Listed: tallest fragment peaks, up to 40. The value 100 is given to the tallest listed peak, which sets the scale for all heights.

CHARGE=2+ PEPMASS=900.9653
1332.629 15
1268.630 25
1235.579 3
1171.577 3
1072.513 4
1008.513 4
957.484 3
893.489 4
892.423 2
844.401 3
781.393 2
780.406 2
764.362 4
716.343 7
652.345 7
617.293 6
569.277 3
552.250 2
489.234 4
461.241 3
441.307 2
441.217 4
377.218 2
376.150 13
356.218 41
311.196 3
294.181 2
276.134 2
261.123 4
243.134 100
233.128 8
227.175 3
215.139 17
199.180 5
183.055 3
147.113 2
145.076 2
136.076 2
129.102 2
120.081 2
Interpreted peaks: 147.113 y1, 294.181 y2, 441.217 y3, 569.277 y4, 716.343 y5, 844.401 y6, 957.484 y7, 1072.513 y8, 1235.579 y9, 1332.629 y10, 243.134 b2, 356.218 b3, 129.102 y1-18, 377.218 y3-64, 552.250 y4-17, 652.345 y5-64, 780.406 y6-64, 893.489 y7-64, 1008.513 y8-64, 1171.577 y9-64, 1268.630 y10-64, 215.139 a2, 199.180 internal-LL-28, 227.175 internal-LL, 233.128 internal-PY-28, 261.123 internal-PY, 276.134 internal-QF, 376.150 internal-PYD, 489.234 internal-LPYD, 617.293 internal-PYDLQ, 764.362 internal-PYDLQF, 120.081 imm(F), 136.076 imm(Y)
Sequence: IELLPYDLQFQM[Oxidation]FK
Probability correct: 99%
Other contenders: -
Formula: C86H129N17O23S | Explained intensity: 95% | Cleavages seen: 12 of 13 | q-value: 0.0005 | Order taken from the database: I1-E2

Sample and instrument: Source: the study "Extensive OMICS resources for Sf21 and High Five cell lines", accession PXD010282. The study's record names Spodoptera frugiperda and Trichoplusia ni. Experimental condition: strain: Sf21; material: cells; extract: tryptic peptides, high pH reversed-phase prefractionated; method: MaxQuant Andromeda peak list, HCD FTMS. enzyme=trypsin. Charge deconvolution was applied to those fragments whose charge was readable.